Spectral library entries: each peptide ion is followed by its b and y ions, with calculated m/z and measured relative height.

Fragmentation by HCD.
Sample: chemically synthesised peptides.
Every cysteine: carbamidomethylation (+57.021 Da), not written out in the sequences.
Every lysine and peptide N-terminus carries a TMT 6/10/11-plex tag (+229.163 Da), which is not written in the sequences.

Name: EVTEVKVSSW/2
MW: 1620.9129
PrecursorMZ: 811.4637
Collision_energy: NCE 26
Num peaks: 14
359.213 61 b1
458.281 44 b2
559.329 28 b3
572.853 55 b6(2+)
622.387 99 b7(2+)
665.903 92 b8(2+)
688.371 48 b4
709.419 100 b9(2+)
787.440 46 b5
835.488 49 y5
934.556 37 y6
1063.599 20 y7
1164.646 54 y8
1263.715 52 y9

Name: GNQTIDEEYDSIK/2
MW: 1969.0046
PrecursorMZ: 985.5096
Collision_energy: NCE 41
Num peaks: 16
287.192 29 b1
376.276 100 y1
401.235 33 b2
489.360 11 y2
529.293 53 b3
576.392 42 y3
630.341 43 b4
691.419 8 y4
743.425 15 b5
854.482 9 y5
858.452 48 b6
983.525 4 y6
987.494 12 b7
1112.567 7 y7
1116.537 17 b8
1394.627 10 b10

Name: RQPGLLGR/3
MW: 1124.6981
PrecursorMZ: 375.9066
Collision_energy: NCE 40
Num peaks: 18
175.119 100 y1
193.639 18 b1(2+)
232.140 20 y2
257.669 5 b2(2+)
258.169 1 y5(2+)
306.195 1 b3(2+)
306.695 3 y6(2+)
334.706 15 b4(2+)
345.224 17 y3
386.271 25 b1
391.248 6 b5(2+)
447.790 2 b6(2+)
458.309 14 y4
515.330 31 y5
612.383 31 y6
668.404 5 b4
740.441 3 y7
781.488 4 b5